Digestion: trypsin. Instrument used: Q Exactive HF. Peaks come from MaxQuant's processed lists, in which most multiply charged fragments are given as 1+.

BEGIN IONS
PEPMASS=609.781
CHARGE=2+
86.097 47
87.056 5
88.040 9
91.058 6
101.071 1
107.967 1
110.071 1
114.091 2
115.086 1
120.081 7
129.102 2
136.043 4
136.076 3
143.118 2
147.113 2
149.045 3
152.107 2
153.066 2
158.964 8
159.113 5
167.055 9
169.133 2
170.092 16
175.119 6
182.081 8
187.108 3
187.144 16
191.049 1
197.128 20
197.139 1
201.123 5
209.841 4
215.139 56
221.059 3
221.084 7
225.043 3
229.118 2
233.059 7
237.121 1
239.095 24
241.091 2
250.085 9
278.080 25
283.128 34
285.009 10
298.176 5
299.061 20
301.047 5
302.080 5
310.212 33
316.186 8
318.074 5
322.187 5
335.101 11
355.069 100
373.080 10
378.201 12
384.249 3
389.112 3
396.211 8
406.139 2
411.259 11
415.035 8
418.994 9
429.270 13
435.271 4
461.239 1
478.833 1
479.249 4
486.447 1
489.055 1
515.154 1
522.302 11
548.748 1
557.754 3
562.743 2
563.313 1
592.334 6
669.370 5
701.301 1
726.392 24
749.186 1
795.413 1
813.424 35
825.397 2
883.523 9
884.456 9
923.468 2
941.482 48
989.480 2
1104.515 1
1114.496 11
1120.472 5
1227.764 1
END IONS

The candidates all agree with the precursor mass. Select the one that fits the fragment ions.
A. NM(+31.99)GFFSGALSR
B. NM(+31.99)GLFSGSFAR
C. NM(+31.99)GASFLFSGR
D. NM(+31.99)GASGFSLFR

Answer: D

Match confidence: 0.90
Annotated peaks:
* 86.097 = Imm-L/I
* 87.056 = a1
* 120.081 = Imm-F
* 175.119 = y1
* 250.085 = a2
* 278.080 = b2
* 318.074 = b3-NH3
* 322.187 = y2
* 335.101 = b3
* 389.112 = b4-NH3
* 406.139 = b4
* 435.271 = y3
* 522.302 = y4
* 669.370 = y5
* 726.392 = y6
* 795.413 = y7-H2O
* 813.424 = y7
* 884.456 = y8
* 923.468 = y9-H2O
* 941.482 = y9
* 1104.515 = y10